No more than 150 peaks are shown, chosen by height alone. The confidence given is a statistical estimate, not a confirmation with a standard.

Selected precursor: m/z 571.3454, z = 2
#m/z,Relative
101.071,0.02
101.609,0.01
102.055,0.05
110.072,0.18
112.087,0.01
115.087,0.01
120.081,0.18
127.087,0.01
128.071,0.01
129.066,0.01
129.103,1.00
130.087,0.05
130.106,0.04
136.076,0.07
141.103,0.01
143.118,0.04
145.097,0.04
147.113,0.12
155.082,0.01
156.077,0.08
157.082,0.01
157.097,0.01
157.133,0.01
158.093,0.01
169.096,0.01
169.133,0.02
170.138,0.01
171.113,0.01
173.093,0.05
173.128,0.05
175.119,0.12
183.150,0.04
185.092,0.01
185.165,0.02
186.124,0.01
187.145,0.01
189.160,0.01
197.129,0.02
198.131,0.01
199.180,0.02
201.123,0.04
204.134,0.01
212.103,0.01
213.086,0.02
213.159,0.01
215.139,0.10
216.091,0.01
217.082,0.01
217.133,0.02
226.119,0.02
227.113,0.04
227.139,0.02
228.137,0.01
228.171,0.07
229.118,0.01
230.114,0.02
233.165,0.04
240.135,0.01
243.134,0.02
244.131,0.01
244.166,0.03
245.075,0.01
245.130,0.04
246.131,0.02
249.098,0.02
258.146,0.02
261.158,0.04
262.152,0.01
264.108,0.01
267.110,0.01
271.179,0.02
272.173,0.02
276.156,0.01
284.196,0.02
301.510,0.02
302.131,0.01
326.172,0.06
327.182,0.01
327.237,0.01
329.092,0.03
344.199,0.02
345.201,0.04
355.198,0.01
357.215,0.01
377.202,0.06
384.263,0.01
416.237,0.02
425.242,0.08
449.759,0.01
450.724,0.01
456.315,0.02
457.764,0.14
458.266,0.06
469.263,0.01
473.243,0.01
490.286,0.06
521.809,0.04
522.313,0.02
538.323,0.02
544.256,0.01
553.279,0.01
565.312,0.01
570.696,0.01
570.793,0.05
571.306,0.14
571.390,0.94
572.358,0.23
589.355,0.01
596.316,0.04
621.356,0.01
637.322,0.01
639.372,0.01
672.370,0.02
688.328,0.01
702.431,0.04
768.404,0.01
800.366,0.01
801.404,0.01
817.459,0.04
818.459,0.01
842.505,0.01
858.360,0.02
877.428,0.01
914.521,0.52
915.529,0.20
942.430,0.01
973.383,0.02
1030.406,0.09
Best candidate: VKPDLVITEK
Certainty: very strong, 99%
Molecular formula: C52H92N12O16
Calculated monoisotopic mass: 1140.6754 Da
Precursor error: +0.7 ppm
Explained intensity: 42%
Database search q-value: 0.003
Source protein: T-complex protein 1 subunit gamma (CCT3, A0A8V1ACX6)
Precursor neutral mass: 1140.676 Da
Order not fixed by the main ion series: none
Interpreted peaks: 102.055 is immonium E; 129.103 is y(1)-H2O; 130.087 is y(1)-NH3; 130.106 is y(1)-H2O isotope; 147.113 is y(1); 228.171 is b(2); 258.146 is y(2)-H2O; 276.156 is y(2); 326.172 is int(PDL); 377.202 is y(3); 425.242 is int(PDLV); 457.764 is y(8)++; 458.266 is y(8)++ isotope; 490.286 is y(4); 521.809 is y(9)++; 522.313 is y(9)++ isotope; 538.323 is int(PDLVI); 589.355 is y(5); 639.372 is int(PDLVIT); 702.431 is y(6); 817.459 is y(7); 818.459 is y(7) isotope; 914.521 is y(8); 915.529 is y(8) isotope

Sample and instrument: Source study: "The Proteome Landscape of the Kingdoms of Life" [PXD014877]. Recorded for this sample: organism: Gallus gallus; fraction: high-pH fraction 7. The peptides come from proteins digested with trypsin. Instrument = Q Exactive; fragmentation = HCD.